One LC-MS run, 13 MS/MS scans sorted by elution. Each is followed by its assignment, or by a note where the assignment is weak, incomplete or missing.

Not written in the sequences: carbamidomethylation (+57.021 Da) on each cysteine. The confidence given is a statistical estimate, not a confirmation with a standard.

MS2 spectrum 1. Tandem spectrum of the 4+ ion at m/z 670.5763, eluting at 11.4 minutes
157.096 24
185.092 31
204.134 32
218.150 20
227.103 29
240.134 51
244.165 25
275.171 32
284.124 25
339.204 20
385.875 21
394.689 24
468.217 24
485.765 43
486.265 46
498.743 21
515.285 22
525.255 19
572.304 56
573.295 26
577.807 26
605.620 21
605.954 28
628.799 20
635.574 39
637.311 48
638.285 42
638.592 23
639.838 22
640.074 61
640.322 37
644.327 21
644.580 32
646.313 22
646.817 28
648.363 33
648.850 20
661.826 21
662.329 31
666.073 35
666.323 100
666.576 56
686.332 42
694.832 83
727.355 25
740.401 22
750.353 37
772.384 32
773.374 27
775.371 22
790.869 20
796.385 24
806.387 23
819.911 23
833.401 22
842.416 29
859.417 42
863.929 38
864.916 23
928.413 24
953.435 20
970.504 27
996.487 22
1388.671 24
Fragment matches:
204.134 y(2) +GK
275.171 y(3) +A
572.304 y(6) +PAE
772.384 y(8) +AE
859.417 y(9) +S
996.487 y(10) +H
498.743 y(10)^2+
863.929 y(17)^2+
953.435 b(8)
646.313 b(11)^2+ +PLQ
1388.671 b(12) +P
694.832 b(12)^2+
842.416 b(15)^2+ +SAH
750.353 y(15)-NH3^2+
806.387 b(7)-H2O
468.217 b(8)-H2O^2+
637.311 b(11)-H2O^2+
686.332 b(12)-NH3^2+
833.401 b(15)-H2O^2+
666.073 precursor-H2O^4+
666.323 precursor-NH3^4+
339.204 internal PLQ
646.817 b(11)^2+ 13C
666.576 precursor-NH3^4+ 13C
Assignment: EDKEGKHEPLQPSAHHSAEPAEAGK (prob. 90%)

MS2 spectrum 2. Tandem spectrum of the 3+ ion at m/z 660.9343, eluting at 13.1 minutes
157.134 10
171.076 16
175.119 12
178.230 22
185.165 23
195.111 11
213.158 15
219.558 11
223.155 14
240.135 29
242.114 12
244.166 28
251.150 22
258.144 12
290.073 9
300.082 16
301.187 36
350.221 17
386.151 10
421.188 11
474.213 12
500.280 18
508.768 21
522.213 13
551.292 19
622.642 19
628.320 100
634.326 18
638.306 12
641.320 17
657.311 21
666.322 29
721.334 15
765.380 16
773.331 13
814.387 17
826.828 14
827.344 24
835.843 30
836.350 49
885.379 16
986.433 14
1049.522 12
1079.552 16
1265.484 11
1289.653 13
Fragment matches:
244.166 y(2) +PK
301.187 y(3) +G
500.280 y(5) +AQ
251.150 b(2) +HI
350.221 b(3) +V
551.292 b(5) +SN
666.322 b(6) +D
421.188 y(8)-H2O^2+
522.213 y(10)-H3PO4^2+
223.155 a(2)
Assignment: HIVSNDSSDS(ph)DDEAQGPK (prob. 40%) / HIVSNDSS(ph)DSDDEAQGPK (prob. 30%) / HIVSNDS(ph)SDSDDEAQGPK (prob. 20%)

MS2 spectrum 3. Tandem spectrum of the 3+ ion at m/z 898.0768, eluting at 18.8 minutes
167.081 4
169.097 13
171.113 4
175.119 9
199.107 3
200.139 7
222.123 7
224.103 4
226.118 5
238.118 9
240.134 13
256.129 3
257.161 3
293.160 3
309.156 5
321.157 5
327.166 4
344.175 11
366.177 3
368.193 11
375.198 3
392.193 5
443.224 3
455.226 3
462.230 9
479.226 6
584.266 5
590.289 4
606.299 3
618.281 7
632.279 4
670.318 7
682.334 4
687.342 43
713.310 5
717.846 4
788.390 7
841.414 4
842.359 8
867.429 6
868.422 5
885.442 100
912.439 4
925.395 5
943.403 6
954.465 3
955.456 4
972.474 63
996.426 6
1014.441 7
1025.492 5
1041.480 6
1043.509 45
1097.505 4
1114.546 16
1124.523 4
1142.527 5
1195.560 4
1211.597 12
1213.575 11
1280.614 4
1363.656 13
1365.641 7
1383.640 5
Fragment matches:
175.119 y(1) +R
375.198 y(3) +AE
462.230 y(4) +S
590.289 y(5) +Q
687.342 y(6) +P
344.175 y(6)^2+
788.390 y(7) +T
885.442 y(8) +P
443.224 y(8)^2+
972.474 y(9) +S
1043.509 y(10) +A
1114.546 y(11) +A
1211.597 y(12) +P
606.299 y(12)^2+
200.139 b(2) +AK
912.439 b(9)
1041.480 b(10) +E
1142.527 b(11) +T
1213.575 b(12) +A
670.318 y(6)-NH3
867.429 y(8)-H2O
868.422 y(8)-NH3
954.465 y(9)-H2O
1025.492 y(10)-H2O
1280.614 y(13)-H3PO4
1124.523 b(11)-H2O
1195.560 b(12)-H2O
1383.640 b(14)-H3PO4
169.097 internal PA
171.113 internal PT-CO
199.107 internal PT
226.118 internal PQ
238.118 internal ASP-H2O
240.134 internal PAA
256.129 internal ASP
309.156 internal TPQ-H2O
327.166 internal TPQ
368.193 internal PAAQ
455.226 internal PAAQS
584.266 internal PAAQSE
Assignment: AKPAAQSEEETATS(ph)PAASPTPQSAER (prob. 90%) / AKPAAQSEEETAT(ph)SPAASPTPQSAER (prob. 10%)

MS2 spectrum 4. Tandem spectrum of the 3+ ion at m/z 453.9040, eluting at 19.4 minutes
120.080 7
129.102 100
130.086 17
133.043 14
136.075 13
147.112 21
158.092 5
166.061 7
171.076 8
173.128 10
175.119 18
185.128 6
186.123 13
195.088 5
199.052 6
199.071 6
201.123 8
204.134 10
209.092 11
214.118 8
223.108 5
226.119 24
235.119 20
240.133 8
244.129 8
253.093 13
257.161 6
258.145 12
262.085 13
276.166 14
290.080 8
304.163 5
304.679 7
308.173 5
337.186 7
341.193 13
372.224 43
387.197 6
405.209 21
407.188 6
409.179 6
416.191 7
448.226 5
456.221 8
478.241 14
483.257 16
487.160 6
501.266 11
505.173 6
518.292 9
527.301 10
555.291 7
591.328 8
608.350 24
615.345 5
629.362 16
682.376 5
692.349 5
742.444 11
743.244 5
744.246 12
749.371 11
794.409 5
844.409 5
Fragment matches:
147.112 y(1) +K
372.224 y(3) +PQ
501.266 y(4) +E
629.362 y(5) +K
742.444 y(6) +L
290.080 b(2) +CE
505.173 b(4) +QS
129.102 y(1)-H2O
130.086 y(1)-NH3
257.161 y(2)-H2O
258.145 y(2)-NH3
483.257 y(4)-H2O
527.301 y(9)-NH3^2+
591.328 y(10)-H2O^2+
487.160 b(4)-H2O
133.043 a(1)
262.085 a(2)
448.226 precursor-NH3^3+
Assignment: CEQSLLKEPQK (prob. 99%)
Probably co-isolated: DKPHVNVGTIGHVDHGK [z=4] - y(2) 204.134, b(2) 244.129, y(3) 341.193, y(4) 456.221, b(4) 478.241, y(5) 555.291, y(6) 692.349, y(7) 749.371

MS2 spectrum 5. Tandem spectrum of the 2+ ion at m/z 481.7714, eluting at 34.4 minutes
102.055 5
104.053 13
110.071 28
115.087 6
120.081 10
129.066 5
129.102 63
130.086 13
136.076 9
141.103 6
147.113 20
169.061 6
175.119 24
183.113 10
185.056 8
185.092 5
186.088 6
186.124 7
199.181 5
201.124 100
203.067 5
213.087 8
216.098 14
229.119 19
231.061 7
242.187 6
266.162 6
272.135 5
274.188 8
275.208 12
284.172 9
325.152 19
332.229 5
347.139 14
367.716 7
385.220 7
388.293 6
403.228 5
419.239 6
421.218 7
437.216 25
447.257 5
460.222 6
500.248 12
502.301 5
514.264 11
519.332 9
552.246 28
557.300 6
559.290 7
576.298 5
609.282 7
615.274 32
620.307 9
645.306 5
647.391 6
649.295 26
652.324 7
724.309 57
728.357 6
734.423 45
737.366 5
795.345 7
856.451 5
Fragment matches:
147.113 y(1) +K
275.208 y(2) +K
388.293 y(3) +L
519.332 y(4) +M
647.391 y(5) +Q
734.423 y(6) +S
367.716 y(6)^2+
229.119 b(2) +DL
129.102 y(1)-H2O
130.086 y(1)-NH3
201.124 a(2)
347.139 internal SQM
460.222 internal LSQM
104.053 Imm-M
Assignment: DLSQMLKK (prob. 99%)
Probably co-isolated: RYTMGDAPDFDR [z=3] - y(1) 175.119, b(3) 421.218, y(3) 437.216, y(4) 552.246, b(5) 609.282, y(5) 649.295, b(6) 724.309, b(7) 795.345

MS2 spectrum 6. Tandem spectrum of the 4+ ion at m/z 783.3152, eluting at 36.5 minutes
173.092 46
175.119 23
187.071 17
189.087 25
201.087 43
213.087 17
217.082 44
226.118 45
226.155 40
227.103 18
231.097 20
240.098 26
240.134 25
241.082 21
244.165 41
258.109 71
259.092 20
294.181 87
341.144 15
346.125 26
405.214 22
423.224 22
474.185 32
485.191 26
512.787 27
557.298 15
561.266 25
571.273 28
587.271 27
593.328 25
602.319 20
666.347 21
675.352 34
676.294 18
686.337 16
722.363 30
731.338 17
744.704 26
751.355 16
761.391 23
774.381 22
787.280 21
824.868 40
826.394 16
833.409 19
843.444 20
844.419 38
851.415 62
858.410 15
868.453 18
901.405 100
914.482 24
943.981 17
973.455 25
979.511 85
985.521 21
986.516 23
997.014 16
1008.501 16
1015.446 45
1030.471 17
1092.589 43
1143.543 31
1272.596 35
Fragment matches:
175.119 y(1) +R
561.266 y(4) +EQE
676.294 y(5) +D
901.405 y(7) +PQ
1015.446 y(8) +N
1143.543 y(9) +K
1272.596 y(10) +E
824.868 y(14)^2+
217.082 b(2) +ES
346.125 b(3) +E
787.280 b(7)-H3PO4
189.087 a(2)
341.144 internal PQD
485.191 internal EPEE
Assignment: ESES(ph)DQEPEEEIGMTSEKNPQDEQER (prob. 85%) / ES(ph)ESDQEPEEEIGMTSEKNPQDEQER (prob. 5%)

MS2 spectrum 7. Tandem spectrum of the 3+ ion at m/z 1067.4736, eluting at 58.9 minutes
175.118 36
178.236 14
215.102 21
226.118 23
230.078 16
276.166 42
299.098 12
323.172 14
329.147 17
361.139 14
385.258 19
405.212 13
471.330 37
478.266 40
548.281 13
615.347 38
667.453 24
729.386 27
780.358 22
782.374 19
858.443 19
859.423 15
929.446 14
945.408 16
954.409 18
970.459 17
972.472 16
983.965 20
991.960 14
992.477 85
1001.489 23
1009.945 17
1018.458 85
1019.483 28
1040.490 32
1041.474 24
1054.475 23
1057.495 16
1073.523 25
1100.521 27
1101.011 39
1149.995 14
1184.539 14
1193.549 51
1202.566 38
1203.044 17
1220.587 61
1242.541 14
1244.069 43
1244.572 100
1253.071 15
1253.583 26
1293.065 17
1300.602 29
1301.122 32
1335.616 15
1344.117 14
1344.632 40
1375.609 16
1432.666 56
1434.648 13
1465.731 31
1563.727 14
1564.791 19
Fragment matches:
175.118 y(1) +R
276.166 y(2) +T
405.212 y(3) +E
615.347 y(5) +PL
729.386 y(6) +N
858.443 y(7) +E
972.472 y(8) +N
1073.523 y(9) +T
1220.587 y(10) +F
1335.616 y(11) +D
1432.666 y(12) +P
1041.474 y(17)^2+
1242.541 y(21)^2+
1293.065 y(22)^2+ +T
215.102 b(2) +VD
329.147 b(3) +N
1202.566 y(10)-H2O
992.477 y(17)-H3PO4^2+
1100.521 y(19)-H3PO4^2+
1193.549 y(21)-H3PO4^2+
1244.069 y(22)-H3PO4^2+
1300.602 y(23)-H3PO4^2+
1344.117 y(24)-H3PO4^2+
226.118 internal PQ
230.078 internal DN
1244.572 y(22)-H3PO4^2+ 13C
Assignment: VDNSSLTGESEPQTRS(ph)PDFTNENPLETR (prob. 90%) / VDNSSLTGESEPQT(ph)RSPDFTNENPLETR (prob. 10%)

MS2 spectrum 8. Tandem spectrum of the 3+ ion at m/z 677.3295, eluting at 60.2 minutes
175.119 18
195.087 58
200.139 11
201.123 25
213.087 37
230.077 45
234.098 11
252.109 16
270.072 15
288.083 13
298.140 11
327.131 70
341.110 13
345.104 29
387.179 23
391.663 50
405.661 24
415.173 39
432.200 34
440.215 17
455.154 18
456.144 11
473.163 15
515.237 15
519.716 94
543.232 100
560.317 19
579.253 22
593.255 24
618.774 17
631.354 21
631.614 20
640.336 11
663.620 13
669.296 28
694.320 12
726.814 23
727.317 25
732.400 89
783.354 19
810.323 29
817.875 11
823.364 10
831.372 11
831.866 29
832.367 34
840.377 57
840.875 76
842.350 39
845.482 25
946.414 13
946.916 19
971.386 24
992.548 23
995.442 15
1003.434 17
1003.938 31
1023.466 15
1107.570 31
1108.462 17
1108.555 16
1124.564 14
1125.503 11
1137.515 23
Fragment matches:
175.119 y(1) +R
560.317 y(5)
631.354 y(6) +A
732.400 y(7) +T
845.482 y(8) +I
992.548 y(9) +F
1107.570 y(10) +D
810.323 b(7)
405.661 b(7)^2+
519.716 b(9)^2+ +ID
593.255 b(10)^2+ +F
727.317 b(13)-NH3^2+
Assignment: DDDRNGHIDFITAASNLR (prob. 90%)

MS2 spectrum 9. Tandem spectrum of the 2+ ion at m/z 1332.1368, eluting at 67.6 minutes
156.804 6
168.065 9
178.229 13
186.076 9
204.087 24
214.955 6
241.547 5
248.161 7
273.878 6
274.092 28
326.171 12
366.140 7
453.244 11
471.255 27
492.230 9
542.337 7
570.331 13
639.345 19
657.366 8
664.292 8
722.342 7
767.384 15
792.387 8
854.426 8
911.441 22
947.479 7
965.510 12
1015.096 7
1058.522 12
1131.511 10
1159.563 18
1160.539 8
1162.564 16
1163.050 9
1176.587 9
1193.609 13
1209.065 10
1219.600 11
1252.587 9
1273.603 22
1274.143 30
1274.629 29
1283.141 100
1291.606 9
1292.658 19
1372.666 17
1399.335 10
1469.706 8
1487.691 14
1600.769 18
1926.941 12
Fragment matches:
248.161 y(2) +TK
492.230 y(4) +ED
767.384 y(6) +FK
854.426 y(7) +S
911.441 y(8) +G
1058.522 y(9) +F
1273.603 y(11) +SQ
1372.666 y(12) +V
1487.691 y(13) +D
1600.769 y(14) +I
1926.941 y(17) +PTQ
471.255 b(5)
570.331 b(6) +V
1176.587 b(11)
1291.606 b(12) +D
1469.706 y(13)-H2O
792.387 y(14)-NH3^2+
1162.564 y(22)-H3PO4^2+
453.244 b(5)-H2O
639.345 b(7)-H3PO4
965.510 b(10)-H3PO4
1193.609 b(12)-H3PO4
1159.563 b(22)-H3PO4^2+
1283.141 precursor-H3PO4^2+
Assignment: KLGGDVS(ph)PTQIDVSQFGSFKEDTK (prob. 98%)

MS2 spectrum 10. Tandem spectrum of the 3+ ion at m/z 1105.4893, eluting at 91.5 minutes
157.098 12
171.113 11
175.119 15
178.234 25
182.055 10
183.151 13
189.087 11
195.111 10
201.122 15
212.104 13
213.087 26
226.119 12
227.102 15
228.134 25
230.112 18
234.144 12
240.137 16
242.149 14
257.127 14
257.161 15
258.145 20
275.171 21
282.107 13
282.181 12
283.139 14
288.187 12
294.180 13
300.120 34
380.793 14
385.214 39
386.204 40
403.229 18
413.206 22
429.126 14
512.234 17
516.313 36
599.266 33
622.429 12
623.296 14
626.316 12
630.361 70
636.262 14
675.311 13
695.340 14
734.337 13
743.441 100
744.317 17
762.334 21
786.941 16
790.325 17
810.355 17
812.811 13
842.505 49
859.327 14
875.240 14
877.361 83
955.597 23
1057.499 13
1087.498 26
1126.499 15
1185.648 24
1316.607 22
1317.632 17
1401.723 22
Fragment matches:
275.171 y(2) +QK
403.229 y(3) +Q
516.313 y(4) +L
630.361 y(5) +N
743.441 y(6) +L
842.505 y(7) +V
955.597 y(8) +L
1185.648 y(10) +DD
1401.723 y(12) +SE
300.120 b(3) +SPD
413.206 b(4) +L
599.266 b(6) +GE
762.334 b(7) +Y
877.361 b(8) +D
1087.498 b(10) +PL
1316.607 b(12) +TQ
257.161 y(2)-H2O
258.145 y(2)-NH3
386.204 y(3)-NH3
282.107 b(3)-H2O
744.317 b(7)-H2O
157.098 a(2)
734.337 a(7)
171.113 internal LG
212.104 internal TQ-H2O
213.087 internal PD
228.134 internal LN
230.112 internal TQ
242.149 internal LQ
257.127 internal QQ
512.234 internal PDLGE
626.316 internal PLTQAD
Assignment: SPDLGEYDPLTQADS(ph)DESEDDLVLNLQQK (prob. 80%) / SPDLGEYDPLT(ph)QADSDESEDDLVLNLQQK (prob. 10%) / SPDLGEYDPLTQADSDES(ph)EDDLVLNLQQK (prob. 5%)

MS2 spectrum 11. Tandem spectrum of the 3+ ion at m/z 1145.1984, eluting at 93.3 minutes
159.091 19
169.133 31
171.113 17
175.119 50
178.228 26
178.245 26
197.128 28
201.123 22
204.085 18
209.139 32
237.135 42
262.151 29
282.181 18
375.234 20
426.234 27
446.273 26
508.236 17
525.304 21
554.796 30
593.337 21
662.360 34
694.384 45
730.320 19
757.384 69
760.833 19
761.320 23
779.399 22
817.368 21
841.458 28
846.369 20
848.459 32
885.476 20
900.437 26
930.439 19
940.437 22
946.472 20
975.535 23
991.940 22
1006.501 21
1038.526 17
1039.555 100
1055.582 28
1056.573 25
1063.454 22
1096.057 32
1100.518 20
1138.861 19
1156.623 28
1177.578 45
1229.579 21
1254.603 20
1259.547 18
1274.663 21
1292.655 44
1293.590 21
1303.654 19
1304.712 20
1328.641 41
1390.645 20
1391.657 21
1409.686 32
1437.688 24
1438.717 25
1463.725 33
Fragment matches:
175.119 y(1) +R
262.151 y(2) +S
375.234 y(3) +L
446.273 y(4) +A
593.337 y(5) +F
694.384 y(6) +T
841.458 y(7) +F
1039.555 y(9) +PT
1293.590 y(11) +SS(ph)
1390.645 y(12) +P
237.135 b(2) +HV
662.360 b(7)
848.459 b(9) +VS
1409.686 b(15)
554.796 y(10)-H3PO4^2+
1292.655 y(12)-H3PO4
1391.657 b(15)-H2O
209.139 a(2)
426.234 internal PASAV
525.304 internal PASAVV
Assignment: HVPASAVVSSAMNSAPVLGTS(ph)PSS(ph)PTFTFALSR (prob. 70%) / HVPASAVVSSAMNSAPVLGTS(ph)PS(ph)SPTFTFALSR (prob. 10%) / HVPASAVVSSAMNSAPVLGT(ph)SPSS(ph)PTFTFALSR (prob. 5%)

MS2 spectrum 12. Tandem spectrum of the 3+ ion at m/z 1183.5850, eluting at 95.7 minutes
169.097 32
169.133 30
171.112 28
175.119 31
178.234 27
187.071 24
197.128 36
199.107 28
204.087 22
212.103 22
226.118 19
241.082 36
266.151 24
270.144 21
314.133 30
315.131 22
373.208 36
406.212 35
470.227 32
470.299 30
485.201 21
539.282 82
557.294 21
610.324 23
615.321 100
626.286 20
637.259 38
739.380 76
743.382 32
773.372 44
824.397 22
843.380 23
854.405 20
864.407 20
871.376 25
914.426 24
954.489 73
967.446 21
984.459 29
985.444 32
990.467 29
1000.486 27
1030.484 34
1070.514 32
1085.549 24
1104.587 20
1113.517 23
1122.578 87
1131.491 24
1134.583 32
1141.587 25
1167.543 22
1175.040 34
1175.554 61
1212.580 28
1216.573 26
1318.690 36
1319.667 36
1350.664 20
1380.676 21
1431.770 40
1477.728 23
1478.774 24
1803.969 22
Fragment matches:
373.208 y(3) +PEK
637.259 y(5) +PS(ph)
871.376 y(7) +SF
984.459 y(8) +L
1131.491 y(9) +F
470.299 b(4)
954.489 b(9)
1122.578 b(11) +PA
610.324 b(12)^2+ +P
1318.690 b(13) +V
1431.770 b(14) +L
1803.969 b(18)
539.282 y(5)-H3PO4
270.144 y(5)-H3PO4^2+
773.372 y(7)-H3PO4
1113.517 y(9)-H2O
1134.583 y(10)-H3PO4
864.407 y(15)-H2O^2+
169.133 b(3)-H2O^2+
1104.587 b(11)-H2O
266.151 internal PAP
314.133 internal PTD
485.201 internal PNSGE
Assignment: KILDPNSGEPAPVLSSPTPTDLSTFLSFPS(ph)PEK (prob. 90%)

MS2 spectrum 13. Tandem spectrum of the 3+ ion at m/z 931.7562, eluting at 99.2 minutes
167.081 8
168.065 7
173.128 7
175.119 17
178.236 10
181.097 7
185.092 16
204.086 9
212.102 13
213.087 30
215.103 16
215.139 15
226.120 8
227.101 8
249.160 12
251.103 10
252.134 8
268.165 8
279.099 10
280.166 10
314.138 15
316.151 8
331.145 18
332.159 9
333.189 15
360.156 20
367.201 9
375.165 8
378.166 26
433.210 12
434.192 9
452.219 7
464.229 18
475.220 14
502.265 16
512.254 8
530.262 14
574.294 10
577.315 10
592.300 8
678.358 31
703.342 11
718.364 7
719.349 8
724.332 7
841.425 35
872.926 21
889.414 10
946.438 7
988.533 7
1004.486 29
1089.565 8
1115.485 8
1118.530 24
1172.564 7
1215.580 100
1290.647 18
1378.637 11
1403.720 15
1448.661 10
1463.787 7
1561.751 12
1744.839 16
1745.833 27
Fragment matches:
175.119 y(1) +R
333.189 y(3) +TG
464.229 y(4) +M
577.315 y(5) +L
678.358 y(6) +T
841.425 y(7) +Y
1004.486 y(8) +Y
1118.530 y(9) +N
1215.580 y(10) +P
1378.637 y(11) +Y
215.103 b(2) +VD
378.166 b(3) +Y
592.300 b(5) +LT
724.332 y(12)-H3PO4^2+
1744.839 y(15)-H3PO4
872.926 y(15)-H3PO4^2+
360.156 b(3)-H2O
574.294 b(5)-H2O
167.081 internal PS-H2O
185.092 internal PS
212.102 internal PN
213.087 internal PD
215.139 internal LT
251.103 internal DY-CO
279.099 internal DY
332.159 internal FPS
375.165 internal YPN
1745.833 y(15)-H3PO4 13C
Assignment: VDYLTPDFPSLS(ph)YPNYYTLMTGR (prob. 65%) / VDYLTPDFPS(ph)LSYPNYYTLMTGR (prob. 35%)

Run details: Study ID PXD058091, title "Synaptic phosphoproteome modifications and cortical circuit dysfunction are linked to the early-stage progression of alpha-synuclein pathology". Source organism: Mus musculus. Experimental condition: strain: C57; material: sensorimotor cortex homogenate; treatment: alpha-synuclein preformed fibrils; time: 3 months post-injection; extract: phosphopeptide enrichment (PolyMAC). Protease for the digest: trypsin. Fragment spectra were generated by HCD and measured on Orbitrap Fusion Lumos.